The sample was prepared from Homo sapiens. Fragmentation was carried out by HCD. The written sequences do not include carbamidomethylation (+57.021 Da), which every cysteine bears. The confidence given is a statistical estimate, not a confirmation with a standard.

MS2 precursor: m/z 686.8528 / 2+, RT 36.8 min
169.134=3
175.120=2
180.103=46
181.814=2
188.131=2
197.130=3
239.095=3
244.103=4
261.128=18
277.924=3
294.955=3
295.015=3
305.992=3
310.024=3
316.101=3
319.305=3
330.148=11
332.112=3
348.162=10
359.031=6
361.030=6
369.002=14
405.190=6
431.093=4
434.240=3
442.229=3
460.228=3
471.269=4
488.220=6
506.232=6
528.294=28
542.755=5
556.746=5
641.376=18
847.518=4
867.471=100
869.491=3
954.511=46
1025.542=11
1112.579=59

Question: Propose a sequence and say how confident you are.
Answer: LM[Oxidation]SASPELGPAQR
Posterior probability: 0.99

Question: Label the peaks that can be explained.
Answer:
mz,ion
175.120,y1
197.130,b2-64
261.128,b2
330.148,b3-18
348.162,b3
434.240,y8(2+)
442.229,b5-64
471.269,y4
488.220,b5-18
506.232,b5
528.294,y5
641.376,y6
867.471,y8
954.511,y9
1025.542,y10
1112.579,y11

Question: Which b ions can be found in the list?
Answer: b2, b3 and b5.

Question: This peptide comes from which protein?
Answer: 4'-phosphopantetheine phosphatase (PANK4, Q9NVE7), residues 389 to 401.